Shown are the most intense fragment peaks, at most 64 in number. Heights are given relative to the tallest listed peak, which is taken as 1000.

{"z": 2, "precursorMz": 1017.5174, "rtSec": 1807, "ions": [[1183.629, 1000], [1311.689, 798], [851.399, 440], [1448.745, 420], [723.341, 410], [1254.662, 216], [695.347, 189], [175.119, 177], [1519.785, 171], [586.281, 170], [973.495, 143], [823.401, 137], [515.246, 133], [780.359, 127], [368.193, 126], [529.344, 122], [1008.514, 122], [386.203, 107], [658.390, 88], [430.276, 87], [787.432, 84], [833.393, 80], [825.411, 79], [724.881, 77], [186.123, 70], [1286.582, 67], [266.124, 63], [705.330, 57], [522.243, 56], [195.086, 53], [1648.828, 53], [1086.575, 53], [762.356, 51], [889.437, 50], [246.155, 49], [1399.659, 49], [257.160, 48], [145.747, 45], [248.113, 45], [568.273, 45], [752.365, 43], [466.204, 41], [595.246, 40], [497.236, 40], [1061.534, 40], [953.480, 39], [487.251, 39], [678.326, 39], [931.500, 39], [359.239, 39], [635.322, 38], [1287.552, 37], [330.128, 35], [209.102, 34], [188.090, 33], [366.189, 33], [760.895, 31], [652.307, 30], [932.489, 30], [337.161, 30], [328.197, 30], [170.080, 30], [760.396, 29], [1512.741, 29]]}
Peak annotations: 175.119 y1 | 186.123 int GK | 195.086 int HG | 209.102 int AH | 246.155 y2 | 257.160 b3 | 266.124 int AHG | 330.128 int EEA | 337.161 int AHGA | 359.239 y3 | 368.193 b4-H2O | 386.203 b4 | 430.276 y4 | 487.251 a5 | 497.236 b5-H2O | 515.246 b5 | 529.344 y5 | 568.273 b6-H2O | 586.281 b6 | 658.390 y6 | 695.347 a7 | 705.330 b7-H2O | 723.341 b7 | 724.881 y14++ | 752.365 a8 | 760.396 y15++ | 760.895 y15++ isotope | 762.356 b8-H2O | 780.359 b8 | 787.432 y7 | 823.401 a9 | 833.393 b9-H2O | 851.399 b9 | 889.437 y17++ | 953.480 y18++ | 973.495 y9 | 1008.514 precursor-H2O++ | 1061.534 b11 | 1086.575 y10 | 1183.629 y11 | 1254.662 y12 | 1311.689 y13 | 1448.745 y14 | 1519.785 y15 | 1648.828 y16
Assignment: AGKEEAHGAPLGEEEVALAR (confidence 0.99)
Chemical formula: C86H140N26O31; Calculated monoisotopic mass: 2033.0178 Da; Mass error: +1.2 ppm; Share of listed intensity explained: 89%; Bond coverage: 17 of 19; Taxon: Escherichia coli
Probable co-eluting peptide: AANHQIIGSSQMYATAQSR, 2+, precursor 1017.49. Ions: 522.243 b5 | 635.322 b6 | 1286.582 y12 | 1399.659 y13 | 1512.741 y14

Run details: The material is from Escherichia coli. The protein sample was treated with trypsin for digestion. Fragment spectra were generated by HCD and measured on Q Exactive.